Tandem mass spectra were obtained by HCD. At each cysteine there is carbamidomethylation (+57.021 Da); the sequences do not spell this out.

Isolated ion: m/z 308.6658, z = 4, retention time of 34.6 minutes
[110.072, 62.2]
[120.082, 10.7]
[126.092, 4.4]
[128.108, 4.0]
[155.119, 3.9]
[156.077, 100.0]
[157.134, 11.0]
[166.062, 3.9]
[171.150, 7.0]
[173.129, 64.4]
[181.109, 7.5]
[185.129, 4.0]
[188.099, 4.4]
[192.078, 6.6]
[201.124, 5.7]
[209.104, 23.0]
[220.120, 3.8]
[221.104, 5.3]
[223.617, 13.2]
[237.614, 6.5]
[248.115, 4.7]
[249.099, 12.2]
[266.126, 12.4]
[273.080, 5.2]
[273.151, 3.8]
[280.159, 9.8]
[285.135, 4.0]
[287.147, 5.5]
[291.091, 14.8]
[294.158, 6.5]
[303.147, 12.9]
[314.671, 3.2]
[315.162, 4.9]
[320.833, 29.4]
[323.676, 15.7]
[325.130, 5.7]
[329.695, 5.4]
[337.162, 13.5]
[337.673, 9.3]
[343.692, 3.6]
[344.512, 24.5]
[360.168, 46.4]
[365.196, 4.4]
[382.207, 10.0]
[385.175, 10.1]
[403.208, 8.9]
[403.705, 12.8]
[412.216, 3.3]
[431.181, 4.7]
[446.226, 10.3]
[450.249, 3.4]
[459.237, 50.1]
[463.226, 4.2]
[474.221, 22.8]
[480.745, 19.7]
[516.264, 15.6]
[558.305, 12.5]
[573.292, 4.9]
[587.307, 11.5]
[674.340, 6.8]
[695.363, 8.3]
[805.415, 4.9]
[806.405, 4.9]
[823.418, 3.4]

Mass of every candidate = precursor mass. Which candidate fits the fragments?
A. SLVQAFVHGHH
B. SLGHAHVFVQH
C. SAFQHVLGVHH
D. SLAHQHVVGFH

D, which is SLAHQHVVGFH. Counting the matched b and y ions gives 5 for A, 5 for B, 2 for C and 16 for D.

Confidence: near certain, 99%
Interpreted peaks: 110.072 [imm. H], 120.082 [imm. F], 156.077 [y1], 157.134 [int(LA-CO)], 173.129 [a2], 181.109 [int(AH-CO)], 185.129 [int(LA)], 201.124 [b2], 209.104 [int(AH)], 266.126 [int(HQ)], 285.135 [y2-H2O], 303.147 [y2], 320.833 [y8 3+], 337.162 [int(AHQ)], 337.673 [b6 2+], 344.512 [y9 3+], 360.168 [y3], 365.196 [int(QHV)], 382.207 [y10 3+], 403.705 [y7-NH3 2+], 412.216 [y7 2+], 450.249 [int(LAHQ)], 459.237 [y4], 474.221 [int(AHQH)], 480.745 [y8 2+], 516.264 [y9 2+], 558.305 [y5], 674.340 [b6], 695.363 [y6], 806.405 [y7-NH3], 823.418 [y7]